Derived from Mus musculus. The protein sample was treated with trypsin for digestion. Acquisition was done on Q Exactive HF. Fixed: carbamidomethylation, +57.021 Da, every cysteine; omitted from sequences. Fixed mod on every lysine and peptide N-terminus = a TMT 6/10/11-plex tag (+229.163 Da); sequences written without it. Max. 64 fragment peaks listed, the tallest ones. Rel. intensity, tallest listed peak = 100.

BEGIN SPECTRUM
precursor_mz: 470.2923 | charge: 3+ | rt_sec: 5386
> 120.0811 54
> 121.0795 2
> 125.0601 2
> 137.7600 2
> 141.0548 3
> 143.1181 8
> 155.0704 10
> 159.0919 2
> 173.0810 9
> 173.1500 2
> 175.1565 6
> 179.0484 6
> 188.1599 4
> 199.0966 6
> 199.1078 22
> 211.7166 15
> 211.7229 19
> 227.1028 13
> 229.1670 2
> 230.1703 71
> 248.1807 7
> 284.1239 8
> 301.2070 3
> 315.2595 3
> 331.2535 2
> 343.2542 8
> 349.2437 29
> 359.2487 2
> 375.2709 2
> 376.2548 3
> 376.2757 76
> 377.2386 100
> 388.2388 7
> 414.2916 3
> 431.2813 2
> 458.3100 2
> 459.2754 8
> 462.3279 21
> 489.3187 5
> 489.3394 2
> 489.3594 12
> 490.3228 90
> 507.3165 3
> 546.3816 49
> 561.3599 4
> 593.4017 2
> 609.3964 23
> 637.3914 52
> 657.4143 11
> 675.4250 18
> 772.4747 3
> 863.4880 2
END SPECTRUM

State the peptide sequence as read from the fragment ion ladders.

The precursor m/z of 470.2923 at charge 3+ translates to a neutral mass of 1407.855 Da.

From a start of water plus a proton (19.018), the y ions read from the C-terminal end:
y1 376.2757: +357.2579 = K(+229.16)
y2 489.3594: +113.0837 = L/I
y3 546.3816: +57.0222 = G
y4 675.4250: +129.0434 = E
y5 772.4747: +97.0497 = P
MH+ minus the last y ion: 636.39 = a gap of unknown composition

b series, N-terminal end first, starting from the mass of a proton (1.007):
b1 377.2386: +376.2313 = F with the terminal +229.16
b2 490.3228: +113.0842 = L/I
b3 637.3914: +147.0686 = F
b5 863.4880: +226.0966 = possibly E + P
Subtracting water and the last b ion from MH+: 527.36 = a gap of unknown composition

Assigned peptide FLFPEGIK, theoretical mass 1407.853 Da. The steps do not tell L from I, so the letters chosen there are not shown by the ladders.

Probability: 99%
Peak labels: Imm-F = 120.08, int. PE-CO = 199.11, int. PE = 227.10, intact tag = 230.17, int. PEG = 284.12, a(1)+ = 349.24, y(1)-NH3+ = 359.25, y(1)+ = 376.28, b(1)+ = 377.24, a(2)+ = 462.33, y(2)+ = 489.36, b(2)+ = 490.32, y(3)+ = 546.38, a(3)+ = 609.40, b(3)+ = 637.39, y(4)-H2O+ = 657.41, y(4)+ = 675.43, y(5)+ = 772.47, b(5)+ = 863.49